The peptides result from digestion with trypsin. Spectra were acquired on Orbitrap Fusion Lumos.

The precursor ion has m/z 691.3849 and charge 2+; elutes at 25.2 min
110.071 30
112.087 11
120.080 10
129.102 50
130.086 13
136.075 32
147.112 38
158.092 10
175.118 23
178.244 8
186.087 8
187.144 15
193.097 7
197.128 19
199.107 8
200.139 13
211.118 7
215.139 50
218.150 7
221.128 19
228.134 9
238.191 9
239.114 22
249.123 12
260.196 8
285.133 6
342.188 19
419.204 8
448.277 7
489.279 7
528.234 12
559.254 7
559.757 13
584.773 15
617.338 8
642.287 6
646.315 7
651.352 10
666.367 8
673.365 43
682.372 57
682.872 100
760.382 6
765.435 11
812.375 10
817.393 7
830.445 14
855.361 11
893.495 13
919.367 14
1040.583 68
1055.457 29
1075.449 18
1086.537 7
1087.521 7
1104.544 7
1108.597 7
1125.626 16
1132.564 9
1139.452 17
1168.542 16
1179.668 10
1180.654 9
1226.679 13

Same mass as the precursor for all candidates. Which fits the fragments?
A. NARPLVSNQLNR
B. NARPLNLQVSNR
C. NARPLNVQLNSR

C, peptide NARPLNVQLNSR. The b and y ions that match come to 5 for A, 6 for B and 10 for C.

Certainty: 0.99
Fragment annotation: imm(R-NH3) 112.09 | a2 158.09 | y1 175.12 | b2 186.09 | b3 342.19 | y4 489.28 | y5 617.34 | b6 666.37 | parent-NH3^2 682.87 | b7 765.44 | y7 830.45 | b8 893.50 | y9 1040.58 | y10-NH3 1179.67